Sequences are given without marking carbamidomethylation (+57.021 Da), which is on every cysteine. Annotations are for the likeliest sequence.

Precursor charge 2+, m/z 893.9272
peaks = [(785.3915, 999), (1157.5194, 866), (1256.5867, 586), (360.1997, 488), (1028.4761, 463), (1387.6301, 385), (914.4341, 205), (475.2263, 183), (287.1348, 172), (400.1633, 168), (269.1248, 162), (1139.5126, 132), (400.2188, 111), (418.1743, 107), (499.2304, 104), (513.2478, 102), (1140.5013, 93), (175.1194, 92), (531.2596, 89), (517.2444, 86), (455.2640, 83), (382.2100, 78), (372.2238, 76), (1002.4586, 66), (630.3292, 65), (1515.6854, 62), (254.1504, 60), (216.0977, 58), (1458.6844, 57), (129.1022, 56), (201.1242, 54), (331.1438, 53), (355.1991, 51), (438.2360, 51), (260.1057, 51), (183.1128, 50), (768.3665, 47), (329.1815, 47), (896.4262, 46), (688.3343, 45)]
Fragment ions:
mz,ion
785.39,y7
1157.52,y10
1256.59,y11
360.20,y3
1028.48,y9
1387.63,y12
914.43,y8
475.23,y4
287.13,SAGA internal
1139.51,y10-H2O
400.22,b5
513.25,b6-H2O
1140.50,y10-NH3
175.12,y1
531.26,b6
382.21,b5-H2O
372.22,a5
1002.46,b10
630.33,b7
1515.69,y14
254.15,b3-H2O
216.10,SAG internal
201.12,b2
331.14,AGAM internal
260.11,GAM internal
183.11,b2-H2O
768.37,y7-NH3
329.18,b4
896.43,y8-H2O
688.33,y6
Peptide candidates:
1) LSAGAMVENEPNVDGQR [0.99]
Modified residues: none
Elemental formula: C72H119N23O28S
Theoretical neutral mass: 1785.8316 Da
Precursor error: +4.6 ppm
Bonds covered: 13 of 16

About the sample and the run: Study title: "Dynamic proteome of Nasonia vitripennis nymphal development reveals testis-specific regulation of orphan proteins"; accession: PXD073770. This sample is of Nasonia vitripennis origin. Proteolysis was carried out with trypsin. The instrument in this experiment was Q Exactive HF.